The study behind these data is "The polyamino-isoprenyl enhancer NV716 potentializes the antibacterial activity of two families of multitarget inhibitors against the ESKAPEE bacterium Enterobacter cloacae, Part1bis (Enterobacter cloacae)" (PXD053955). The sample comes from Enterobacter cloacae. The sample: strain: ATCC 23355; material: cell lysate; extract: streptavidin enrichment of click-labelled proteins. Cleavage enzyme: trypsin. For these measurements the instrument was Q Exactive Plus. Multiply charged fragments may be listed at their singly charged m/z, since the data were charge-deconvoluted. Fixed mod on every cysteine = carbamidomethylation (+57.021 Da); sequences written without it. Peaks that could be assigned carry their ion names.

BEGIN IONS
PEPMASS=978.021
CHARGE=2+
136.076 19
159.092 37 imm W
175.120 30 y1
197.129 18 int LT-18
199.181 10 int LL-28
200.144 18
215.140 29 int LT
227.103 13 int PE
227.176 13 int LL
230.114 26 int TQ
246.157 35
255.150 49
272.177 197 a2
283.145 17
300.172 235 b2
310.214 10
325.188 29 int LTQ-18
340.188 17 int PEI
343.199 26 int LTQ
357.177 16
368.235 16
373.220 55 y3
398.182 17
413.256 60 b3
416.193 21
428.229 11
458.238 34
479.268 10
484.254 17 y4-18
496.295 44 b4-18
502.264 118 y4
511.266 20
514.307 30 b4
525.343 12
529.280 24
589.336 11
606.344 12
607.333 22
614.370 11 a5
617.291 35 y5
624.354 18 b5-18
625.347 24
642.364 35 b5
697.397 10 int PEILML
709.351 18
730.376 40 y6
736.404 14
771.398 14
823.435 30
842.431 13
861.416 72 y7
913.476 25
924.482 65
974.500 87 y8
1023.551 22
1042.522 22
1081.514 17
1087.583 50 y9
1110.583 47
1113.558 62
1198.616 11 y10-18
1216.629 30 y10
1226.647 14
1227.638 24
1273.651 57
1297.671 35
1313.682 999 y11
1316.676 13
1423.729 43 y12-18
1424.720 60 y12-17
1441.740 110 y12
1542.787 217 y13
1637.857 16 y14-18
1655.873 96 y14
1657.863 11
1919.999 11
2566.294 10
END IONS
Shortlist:
#1 WLLTQPEILMLDEPTR, probability 98%
Modified residues: none
Molecular formula: C89H143N21O26S
Calculated mass: 1954.0234 Da
Bonds covered: 13 of 15
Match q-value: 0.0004
Precursor neutral mass: 1954.027 Da